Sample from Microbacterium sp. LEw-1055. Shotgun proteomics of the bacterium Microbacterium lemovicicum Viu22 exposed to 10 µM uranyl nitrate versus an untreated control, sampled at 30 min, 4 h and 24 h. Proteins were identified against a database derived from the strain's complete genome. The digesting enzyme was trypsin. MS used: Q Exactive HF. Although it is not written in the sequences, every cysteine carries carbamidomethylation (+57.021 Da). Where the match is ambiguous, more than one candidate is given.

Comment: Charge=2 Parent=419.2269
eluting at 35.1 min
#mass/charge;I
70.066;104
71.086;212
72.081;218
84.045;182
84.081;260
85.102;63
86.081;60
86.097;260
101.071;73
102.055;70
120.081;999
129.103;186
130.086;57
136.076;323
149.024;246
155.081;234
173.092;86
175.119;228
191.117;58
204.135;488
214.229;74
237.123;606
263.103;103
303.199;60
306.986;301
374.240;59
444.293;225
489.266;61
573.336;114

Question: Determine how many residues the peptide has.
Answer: Its length is 7 residues.

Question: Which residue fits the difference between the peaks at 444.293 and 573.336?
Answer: Gap 129.043: glutamate (E), residue mass 129.043.

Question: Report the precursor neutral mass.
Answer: 836.439 Da, the result of (m/z minus 1.00728) times 2.

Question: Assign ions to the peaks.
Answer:
  175.12 y1+ +R
  444.29 y4+ +GVI
  573.34 y5+ +E
  237.12 a2+
  72.08 imm V
  84.05 imm E-H2O
  86.10 imm L/I
  102.06 imm E
  136.08 imm Y

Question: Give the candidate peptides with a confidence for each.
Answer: TYEGVIR (prob. 95%)

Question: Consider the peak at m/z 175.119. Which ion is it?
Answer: The peak at m/z 175.119 is y1+: the last residue (R), charge 1+.

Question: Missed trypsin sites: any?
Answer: No, none.